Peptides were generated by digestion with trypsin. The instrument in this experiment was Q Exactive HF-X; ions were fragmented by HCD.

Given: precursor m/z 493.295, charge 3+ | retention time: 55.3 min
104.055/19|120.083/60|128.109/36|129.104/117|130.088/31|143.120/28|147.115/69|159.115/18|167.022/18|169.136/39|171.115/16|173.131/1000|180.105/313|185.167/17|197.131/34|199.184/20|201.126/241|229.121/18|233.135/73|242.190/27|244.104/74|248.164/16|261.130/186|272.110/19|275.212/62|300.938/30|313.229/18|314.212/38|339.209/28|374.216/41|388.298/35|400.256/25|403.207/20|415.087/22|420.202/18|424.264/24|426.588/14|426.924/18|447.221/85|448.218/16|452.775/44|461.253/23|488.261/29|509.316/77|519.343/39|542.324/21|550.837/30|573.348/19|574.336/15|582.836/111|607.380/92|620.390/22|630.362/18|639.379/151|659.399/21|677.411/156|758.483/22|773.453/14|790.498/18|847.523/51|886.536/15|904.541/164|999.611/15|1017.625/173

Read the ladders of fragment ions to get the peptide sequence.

The precursor at m/z 493.295, charge 3+, has a neutral mass of 1476.863 Da.

y series (read from the C-terminus; start 19.018, water plus a proton):
y1 147.115: +128.097 = K
y2 275.212: +128.097 = K
y3 388.298: +113.086 = L/I
y4 519.343: +131.045 = M
y5 620.390: +101.047 = T
y6 677.411: +57.021 = G
y7 790.498: +113.087 = L/I
y8 847.523: +57.025 = G
y9 904.541: +57.018 = G
y10 1017.625: +113.084 = L/I
Subtract the last y ion from the whole peptide (MH+): 460.25 = a gap that this step does not resolve

b series, N-terminal residue first, counted from a proton (1.007):
b2 201.126: +200.119 = tentatively L/I + S, or T + V, order unknown
b3 314.212: +113.086 = L/I
b4 461.253: +147.041 = M(+15.99)
b5 574.336: +113.083 = L/I

What the steps support is [200.119 Da]LM[+15.9949]LGGLGTMLKK; they leave the rest open. I and L are not distinguished.

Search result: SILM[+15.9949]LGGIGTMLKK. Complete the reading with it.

SI weighs 200.116, for the gap of 200.119.
The peptide's calculated mass is 1476.841 Da.

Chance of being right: 99%
Explained peaks: 147.115 is y1; 275.212 is y2; 388.298 is y3; 519.343 is y4; 620.390 is y5; 677.411 is y6; 339.209 is y6^2; 790.498 is y7; 847.523 is y8; 424.264 is y8^2; 904.541 is y9; 452.775 is y9^2; 1017.625 is y10; 509.316 is y10^2; 582.836 is y11^2; 639.379 is y12^2; 426.588 is y12^3; 201.126 is b2; 314.212 is b3; 461.253 is b4; 574.336 is b5; 129.104 is y1-H2O; 130.088 is y1-NH3; 659.399 is y6-H2O; 886.536 is y9-H2O; 999.611 is y10-H2O; 550.837 is y11-CH4SO^2; 607.380 is y12-CH4SO^2; 173.131 is a2; 143.120 is int LG-CO; 171.115 is int LG; 233.135 is int LM[+15.9949]-CO; 242.190 is int LK; 261.130 is int LM[+15.9949]; 374.216 is int ILM[+15.9949]; 403.207 is int IGTM; 104.055 is imm M; 426.924 is y12^3 13C